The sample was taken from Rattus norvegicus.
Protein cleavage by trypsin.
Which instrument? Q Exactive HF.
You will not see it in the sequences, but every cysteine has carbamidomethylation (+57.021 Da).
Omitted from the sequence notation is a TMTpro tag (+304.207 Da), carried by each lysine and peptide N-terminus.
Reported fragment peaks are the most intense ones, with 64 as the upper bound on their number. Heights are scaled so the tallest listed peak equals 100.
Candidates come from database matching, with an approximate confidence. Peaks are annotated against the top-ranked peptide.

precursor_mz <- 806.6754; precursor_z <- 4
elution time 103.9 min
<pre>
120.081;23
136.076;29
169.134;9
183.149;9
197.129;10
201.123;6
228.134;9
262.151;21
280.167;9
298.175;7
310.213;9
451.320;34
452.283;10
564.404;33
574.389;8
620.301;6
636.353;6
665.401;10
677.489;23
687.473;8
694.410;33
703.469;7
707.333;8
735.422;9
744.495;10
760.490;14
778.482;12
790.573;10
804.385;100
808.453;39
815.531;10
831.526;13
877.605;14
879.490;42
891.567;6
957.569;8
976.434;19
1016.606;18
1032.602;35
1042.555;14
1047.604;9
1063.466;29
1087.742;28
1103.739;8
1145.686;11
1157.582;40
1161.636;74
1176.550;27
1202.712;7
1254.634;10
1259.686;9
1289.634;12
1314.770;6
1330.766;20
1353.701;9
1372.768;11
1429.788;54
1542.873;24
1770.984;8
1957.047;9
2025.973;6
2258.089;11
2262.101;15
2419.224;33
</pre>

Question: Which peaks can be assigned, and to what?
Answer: y2 262.151, y6 620.301, y7 707.333, y8 804.385, y10 976.434, y11 1063.466, y12 1176.550, y13 1289.634, b1 452.283, b3 694.410, b4 808.453, b5 879.490, b6 1042.555, b7 1157.582, b8 1254.634, b9 1353.701, int. PV-CO 169.134, int. PV 197.129, int. LS 201.123, int. IN 228.134, int. PVI 310.213, int. PVIVQQ 665.401, immonium F 120.081, immonium Y 136.076

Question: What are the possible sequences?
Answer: FEINAYDPVIVQQLILSGDPSSGVDSR (confident, 99%)